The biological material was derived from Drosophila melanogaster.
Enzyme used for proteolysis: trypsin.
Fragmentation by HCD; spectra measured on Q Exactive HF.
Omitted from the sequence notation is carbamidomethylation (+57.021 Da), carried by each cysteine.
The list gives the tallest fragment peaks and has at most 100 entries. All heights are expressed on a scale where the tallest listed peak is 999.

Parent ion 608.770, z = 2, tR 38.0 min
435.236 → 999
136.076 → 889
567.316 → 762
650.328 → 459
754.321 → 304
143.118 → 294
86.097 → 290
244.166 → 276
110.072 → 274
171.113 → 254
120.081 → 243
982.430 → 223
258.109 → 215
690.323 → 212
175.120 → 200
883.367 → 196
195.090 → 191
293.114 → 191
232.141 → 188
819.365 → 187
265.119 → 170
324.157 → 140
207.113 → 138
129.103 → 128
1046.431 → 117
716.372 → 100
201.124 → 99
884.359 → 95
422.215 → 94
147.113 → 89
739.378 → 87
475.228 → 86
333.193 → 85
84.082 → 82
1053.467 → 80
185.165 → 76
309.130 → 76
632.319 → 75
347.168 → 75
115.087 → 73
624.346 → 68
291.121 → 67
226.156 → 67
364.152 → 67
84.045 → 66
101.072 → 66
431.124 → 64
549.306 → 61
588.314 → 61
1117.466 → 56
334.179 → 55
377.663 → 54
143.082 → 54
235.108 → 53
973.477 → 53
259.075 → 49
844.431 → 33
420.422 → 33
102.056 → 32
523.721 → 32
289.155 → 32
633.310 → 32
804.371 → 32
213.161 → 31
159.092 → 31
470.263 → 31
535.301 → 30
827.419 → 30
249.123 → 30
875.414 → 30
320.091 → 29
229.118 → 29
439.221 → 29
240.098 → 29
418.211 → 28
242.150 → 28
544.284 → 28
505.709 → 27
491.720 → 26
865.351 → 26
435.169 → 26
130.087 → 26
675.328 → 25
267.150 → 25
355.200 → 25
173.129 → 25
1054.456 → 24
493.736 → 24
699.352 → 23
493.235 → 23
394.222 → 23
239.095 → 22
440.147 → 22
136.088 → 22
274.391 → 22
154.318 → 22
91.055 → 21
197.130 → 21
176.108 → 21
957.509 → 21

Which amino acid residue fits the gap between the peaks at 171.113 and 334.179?
Difference 163.066, in line with tyrosine (Y) (residue mass 163.063).

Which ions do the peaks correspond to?
175.120	y_1
435.236	y_3
754.321	y_6
377.663	y_6^2
883.367	y_7
1046.431	y_8
523.721	y_8^2
1117.466	y_9
171.113	b_2
334.179	b_3
418.211	y_3-17
690.323	y_6-64
819.365	y_7-64
865.351	y_7-18
982.430	y_8-64
491.720	y_8-64^2
1053.467	y_9-64
143.118	a_2
320.091	internal M(ox)GD
364.152	internal AYE
440.147	internal YEM(ox)
84.045	imm(E-18)
102.056	imm(E)
136.076	imm(Y)

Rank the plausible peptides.
VAYEM(ox)GDPYR (0.99)